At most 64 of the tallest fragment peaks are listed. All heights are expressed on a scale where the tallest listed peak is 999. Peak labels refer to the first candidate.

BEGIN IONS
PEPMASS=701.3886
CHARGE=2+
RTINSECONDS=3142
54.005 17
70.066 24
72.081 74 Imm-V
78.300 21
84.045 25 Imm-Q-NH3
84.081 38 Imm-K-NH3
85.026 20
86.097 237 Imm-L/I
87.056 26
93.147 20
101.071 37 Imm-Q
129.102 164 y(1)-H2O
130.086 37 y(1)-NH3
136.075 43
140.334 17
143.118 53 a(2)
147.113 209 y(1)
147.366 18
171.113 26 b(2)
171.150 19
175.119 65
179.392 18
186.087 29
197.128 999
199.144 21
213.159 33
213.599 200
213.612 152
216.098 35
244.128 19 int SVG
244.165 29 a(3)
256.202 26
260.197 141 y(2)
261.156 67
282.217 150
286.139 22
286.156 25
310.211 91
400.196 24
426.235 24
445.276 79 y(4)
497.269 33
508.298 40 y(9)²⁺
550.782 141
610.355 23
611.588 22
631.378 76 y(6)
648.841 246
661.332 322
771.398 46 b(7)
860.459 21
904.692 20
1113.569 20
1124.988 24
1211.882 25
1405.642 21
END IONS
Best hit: AVTDRIDSVGQLK (prob. 99%)
Molecular formula: C59H104N18O21; Calculated mass: 1400.7623 Da; Share of listed intensity explained: 30%; Bonds covered: 6 of 12; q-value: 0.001; Protein: ATP synthase subunit 4 (CNAG_01586, J9VWJ8); Residues: 129-141

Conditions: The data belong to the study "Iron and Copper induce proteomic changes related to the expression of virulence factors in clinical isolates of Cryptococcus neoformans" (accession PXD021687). Species: Cryptococcus neoformans VNI. The digest was prepared with trypsin. What were the spectra measured on? Q Exactive HF.